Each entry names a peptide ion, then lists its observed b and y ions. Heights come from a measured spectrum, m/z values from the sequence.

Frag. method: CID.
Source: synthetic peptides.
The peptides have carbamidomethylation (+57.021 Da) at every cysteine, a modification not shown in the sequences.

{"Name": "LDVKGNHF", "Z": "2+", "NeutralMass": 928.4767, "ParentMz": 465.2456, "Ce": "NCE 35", "masses": [166.086, 228.644, 229.118, 301.656, 303.145, 328.187, 351.190, 382.706, 408.704, 417.188, 456.282, 474.210, 602.305, 627.346, 701.373, 764.405, 816.400], "heights": [0.06, 0.02, 0.09, 0.03, 0.03, 0.04, 1.00, 0.32, 0.11, 0.02, 0.48, 0.13, 0.12, 0.02, 0.10, 0.07, 0.02], "label": ["y1", "b4++", "b2", "y5++", "y2", "b3", "y6++", "b7++", "y7++", "y3", "b4", "y4", "y5", "b6", "y6", "b7", "y7"]}

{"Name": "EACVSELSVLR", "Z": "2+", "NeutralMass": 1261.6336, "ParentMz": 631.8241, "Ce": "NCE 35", "masses": [288.203, 361.118, 387.271, 460.186, 474.303, 531.784, 547.218, 567.303, 587.388, 676.261, 716.430, 789.345, 803.462, 876.377, 902.531, 975.445, 1062.561, 1088.529], "heights": [0.26, 0.10, 0.23, 0.10, 0.59, 0.29, 0.04, 0.02, 0.32, 0.04, 0.25, 0.11, 1.00, 0.06, 0.25, 0.04, 0.06, 0.05], "label": ["y2", "b3", "y3", "b4", "y4", "y9++", "b5", "y10++", "y5", "b6", "y6", "b7", "y7", "b8", "y8", "b9", "y9", "b10"]}

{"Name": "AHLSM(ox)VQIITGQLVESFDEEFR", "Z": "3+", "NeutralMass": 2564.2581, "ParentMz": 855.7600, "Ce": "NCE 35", "masses": [322.187, 328.165, 348.153, 392.195, 409.219, 421.688, 448.737, 451.230, 465.204, 505.279, 529.725, 555.802, 556.255, 579.259, 580.273, 584.313, 635.801, 648.342, 655.323, 695.299, 699.830, 704.884, 728.341, 754.419, 778.865, 783.382, 818.940, 835.407, 842.368, 862.456, 891.949, 896.466, 929.400, 935.990, 993.504, 1005.513, 1009.550, 1058.443, 1079.030, 1110.598, 1122.546, 1157.511, 1167.619, 1179.088, 1196.080, 1247.618, 1270.595, 1295.678, 1398.654, 1408.762, 1455.675, 1507.830, 1556.723], "heights": [0.08, 0.02, 0.01, 0.02, 0.03, 0.02, 0.04, 0.13, 0.02, 0.02, 0.02, 0.04, 0.08, 0.14, 0.14, 0.07, 0.05, 0.32, 0.12, 0.45, 0.09, 0.57, 0.13, 0.63, 0.13, 0.12, 0.50, 0.15, 0.39, 0.03, 0.08, 0.13, 0.73, 0.22, 0.23, 0.03, 0.20, 1.00, 0.05, 0.12, 0.47, 0.59, 0.07, 0.05, 0.28, 0.02, 0.07, 0.08, 0.01, 0.07, 0.02, 0.03, 0.03], "label": ["y2", "b6++", "y5++", "b7++", "b4", "y6++", "b8++", "y3", "y7++", "b9++", "y8++", "b10++", "b5", "y9++", "y4", "b11++", "y10++", "b12++", "b6", "y5", "y11++", "b13++", "y12++", "b14++", "y13++", "b7", "b15++", "y14++", "y6", "b16++", "y15++", "b8", "y7", "b17++", "b18++", "y17++", "b9", "y8", "y18++", "b10", "y19++", "y9", "b11", "y20++", "b21++", "y21++", "y10", "b12", "y11", "b13", "y12", "b14", "y13"]}

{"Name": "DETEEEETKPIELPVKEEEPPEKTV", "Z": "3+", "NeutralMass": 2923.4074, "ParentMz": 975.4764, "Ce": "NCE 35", "masses": [346.124, 347.229, 475.167, 476.271, 573.324, 594.749, 604.210, 642.838, 670.377, 691.364, 715.812, 733.252, 747.906, 772.354, 799.420, 812.427, 862.295, 917.496, 928.462, 981.543, 998.984, 1032.067, 1057.505, 1063.505, 1091.438, 1096.589, 1128.026, 1161.110, 1176.552, 1185.600, 1188.490, 1225.631, 1284.668, 1289.600, 1301.574, 1340.676, 1353.648, 1381.721, 1430.617, 1494.805, 1543.701, 1623.848, 1739.822, 1833.984], "heights": [0.01, 0.03, 0.02, 0.01, 0.05, 0.01, 0.05, 0.01, 1.00, 0.18, 0.06, 0.07, 0.19, 0.02, 0.05, 0.08, 0.09, 0.16, 0.05, 0.06, 0.05, 0.14, 0.15, 0.09, 0.06, 0.22, 0.52, 0.31, 0.13, 0.09, 0.02, 0.33, 0.05, 0.77, 0.06, 0.12, 0.44, 0.23, 0.27, 0.02, 0.28, 0.01, 0.07, 0.02], "label": ["b3", "y3", "b4", "y4", "y5", "b10++", "b5", "y11++", "y6", "y12++", "b12++", "b6", "y13++", "b13++", "y7", "y14++", "b7", "y16++", "y8", "y17++", "b17++", "y18++", "y9", "b18++", "b9", "y19++", "b19++", "y20++", "b20++", "y10", "b10", "y21++", "y11", "b22++", "b11", "y23++", "b23++", "y12", "b12", "y13", "b13", "y14", "b15", "y16"]}

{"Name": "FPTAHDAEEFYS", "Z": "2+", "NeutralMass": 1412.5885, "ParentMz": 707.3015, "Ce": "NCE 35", "masses": [269.113, 416.182, 417.213, 499.714, 545.224, 554.272, 573.249, 585.241, 633.767, 654.780, 669.299, 740.336, 745.304, 860.331, 869.379, 997.390, 998.421, 1068.427, 1145.490, 1169.475, 1308.553], "heights": [0.12, 0.03, 0.02, 0.10, 0.04, 0.05, 0.40, 0.06, 0.08, 1.00, 0.06, 0.04, 0.02, 0.01, 0.12, 0.02, 0.25, 0.01, 0.49, 0.03, 0.01], "label": ["y2", "y3", "b4", "b9++", "y4", "b5", "b10++", "y10++", "y11++", "b11++", "b6", "b7", "y6", "y7", "b8", "y8", "b9", "y9", "b10", "y10", "b11"]}

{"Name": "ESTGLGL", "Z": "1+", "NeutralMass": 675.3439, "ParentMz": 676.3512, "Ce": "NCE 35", "masses": [302.207, 318.130, 359.229, 375.151, 460.277, 488.235, 545.257, 547.309], "heights": [0.05, 0.02, 0.12, 0.06, 0.64, 1.00, 0.26, 0.02], "label": ["y3", "b3", "y4", "b4", "y5", "b5", "b6", "y6"]}

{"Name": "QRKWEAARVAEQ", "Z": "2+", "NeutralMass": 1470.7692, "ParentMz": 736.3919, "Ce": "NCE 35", "masses": [285.167, 413.262, 513.783, 563.317, 594.312, 598.836, 599.341, 602.326, 663.357, 672.363, 673.363, 728.384, 744.400, 870.458, 873.442, 1059.522, 1187.617], "heights": [0.04, 0.02, 0.09, 0.02, 0.02, 0.06, 0.06, 0.02, 0.39, 0.22, 0.17, 1.00, 0.19, 0.02, 0.06, 0.11, 0.20], "label": ["b2", "b3", "b8++", "b9++", "y10++", "b10++", "b4", "y5", "b11++", "y11++", "y6", "b5", "y7", "b7", "y8", "y9", "y10"]}

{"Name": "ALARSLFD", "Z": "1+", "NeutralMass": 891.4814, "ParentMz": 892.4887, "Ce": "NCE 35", "masses": [412.267, 499.299, 612.383, 637.330, 708.367, 759.451, 821.452], "heights": [0.14, 0.05, 0.08, 0.04, 0.06, 1.00, 0.05], "label": ["b4", "b5", "b6", "y5", "y6", "b7", "y7"]}

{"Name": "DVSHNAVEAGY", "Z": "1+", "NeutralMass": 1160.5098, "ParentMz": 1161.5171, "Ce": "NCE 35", "masses": [439.182, 553.237, 624.274, 723.331, 852.385, 860.390, 923.422, 947.422, 980.443, 1046.490], "heights": [0.04, 0.14, 0.36, 0.59, 0.67, 0.12, 1.00, 0.18, 0.52, 0.08], "label": ["y4", "b5", "b6", "y7", "b8", "y8", "b9", "y9", "b10", "y10"]}

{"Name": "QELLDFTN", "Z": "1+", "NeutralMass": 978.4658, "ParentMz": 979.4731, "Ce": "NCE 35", "masses": [371.193, 381.177, 484.277, 496.204, 599.304, 609.288, 722.372, 746.372, 847.420, 851.415], "heights": [0.18, 0.10, 0.19, 0.16, 0.35, 0.24, 0.45, 1.00, 0.87, 0.08], "label": ["b3", "y3", "b4", "y4", "b5", "y5", "y6", "b6", "b7", "y7"]}